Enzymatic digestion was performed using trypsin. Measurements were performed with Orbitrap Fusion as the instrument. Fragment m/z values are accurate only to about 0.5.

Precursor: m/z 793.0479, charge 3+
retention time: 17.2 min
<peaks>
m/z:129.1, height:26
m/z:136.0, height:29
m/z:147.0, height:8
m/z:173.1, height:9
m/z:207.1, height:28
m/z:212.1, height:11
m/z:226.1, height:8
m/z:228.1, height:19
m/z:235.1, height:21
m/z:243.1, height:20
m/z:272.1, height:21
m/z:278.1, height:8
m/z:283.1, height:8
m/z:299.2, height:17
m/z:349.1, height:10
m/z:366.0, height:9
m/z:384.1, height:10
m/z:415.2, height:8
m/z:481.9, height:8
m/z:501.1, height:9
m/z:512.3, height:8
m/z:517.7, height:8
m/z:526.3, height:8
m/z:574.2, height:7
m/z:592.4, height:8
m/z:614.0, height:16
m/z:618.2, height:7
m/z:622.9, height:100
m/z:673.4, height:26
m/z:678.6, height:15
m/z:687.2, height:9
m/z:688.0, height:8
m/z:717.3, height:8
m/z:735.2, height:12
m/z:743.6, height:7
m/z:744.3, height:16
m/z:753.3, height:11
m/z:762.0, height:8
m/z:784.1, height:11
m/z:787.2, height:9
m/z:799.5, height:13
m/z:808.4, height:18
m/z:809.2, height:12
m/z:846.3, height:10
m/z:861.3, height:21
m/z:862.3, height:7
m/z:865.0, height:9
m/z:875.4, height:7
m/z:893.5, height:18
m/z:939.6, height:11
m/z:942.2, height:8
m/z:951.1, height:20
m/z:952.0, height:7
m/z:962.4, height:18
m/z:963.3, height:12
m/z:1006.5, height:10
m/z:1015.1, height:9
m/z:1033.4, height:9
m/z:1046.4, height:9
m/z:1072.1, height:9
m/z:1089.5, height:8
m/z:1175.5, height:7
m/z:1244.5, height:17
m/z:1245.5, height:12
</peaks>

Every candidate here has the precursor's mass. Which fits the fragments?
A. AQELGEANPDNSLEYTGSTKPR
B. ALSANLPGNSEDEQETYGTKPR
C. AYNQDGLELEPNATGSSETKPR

Answer C: AYNQDGLELEPNATGSSETKPR.

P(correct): 0.99
Identified fragments: 272.1: y2; 501.1: y4; 717.3: y6; 861.3: y8; 962.4: y9; 481.9: y9 2+; 1033.4: y10; 517.7: y10 2+; 1244.5: y12; 622.9: y12 2+; 687.2: y13 2+; 808.4: y15 2+; 865.0: y16 2+; 893.5: y17 2+; 951.1: y18 2+; 1015.1: y19 2+; 1072.1: y20 2+; 235.1: b2; 349.1: b3; 592.4: b5; 799.5: y15-H2O 2+; 207.1: a2; 744.3: b7-H2O or y14 2+; 136.0: Imm-Y; 862.3: y8 isotope; 963.3: y9 isotope; 1245.5: y12 isotope